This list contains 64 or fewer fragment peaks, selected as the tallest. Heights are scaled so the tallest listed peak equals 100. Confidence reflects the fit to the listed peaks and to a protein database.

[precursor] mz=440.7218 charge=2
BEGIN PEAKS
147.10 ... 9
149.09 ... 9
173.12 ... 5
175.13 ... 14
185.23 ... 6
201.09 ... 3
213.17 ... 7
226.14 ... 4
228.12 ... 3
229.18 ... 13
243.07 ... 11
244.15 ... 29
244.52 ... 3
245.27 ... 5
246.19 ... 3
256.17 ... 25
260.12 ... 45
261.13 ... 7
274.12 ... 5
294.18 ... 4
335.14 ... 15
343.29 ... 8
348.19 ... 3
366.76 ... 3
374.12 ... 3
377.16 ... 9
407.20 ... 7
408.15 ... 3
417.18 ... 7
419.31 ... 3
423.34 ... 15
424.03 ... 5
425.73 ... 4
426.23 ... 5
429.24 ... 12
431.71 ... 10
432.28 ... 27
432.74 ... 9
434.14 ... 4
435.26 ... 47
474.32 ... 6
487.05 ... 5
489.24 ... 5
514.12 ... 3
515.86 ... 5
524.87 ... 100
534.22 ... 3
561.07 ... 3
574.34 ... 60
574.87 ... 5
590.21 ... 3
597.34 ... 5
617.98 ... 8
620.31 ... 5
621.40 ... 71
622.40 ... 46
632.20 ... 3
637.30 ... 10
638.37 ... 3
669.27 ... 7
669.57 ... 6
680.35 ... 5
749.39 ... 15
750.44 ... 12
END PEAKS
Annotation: 621.40 [y5] | 260.12 [b2] | 244.15 [y2] | 749.39 [y6] | 243.07 [b2-NH3] | 431.71 [prec-H2O^2] | 637.30 [b5] | 147.10 [y1] | 343.29 [y3] | 407.20 [b3] | 474.32 [y4] | 620.31 [b5-NH3] | 226.14 [y2-H2O] | 638.37 [b5+i]
Shortlist:
- MQFMVPK [very strong, 99%]
Precursor mass error: -6.4 ppm | Explained intensity: 29% | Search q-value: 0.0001 | Protein match: MHD domain-containing protein (AB1Y20_010005, A0AB34K5U6) | Protein positions: 373-379 | Species: Prymnesium parvum | Precursor neutral mass: 879.429 Da | Residues the ladder does not order: none

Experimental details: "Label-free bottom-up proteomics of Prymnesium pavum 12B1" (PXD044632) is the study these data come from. Sample: Prymnesium parvum. Recorded for this sample: strain: 12B1; material: lyophilized cell pellet; extract: tryptic peptides (urea/SDS lysate). The protein sample was treated with trypsin for digestion. Instrument: Orbitrap Fusion (fragmentation by CID). Expect fragment mass errors of up to 0.5 m/z.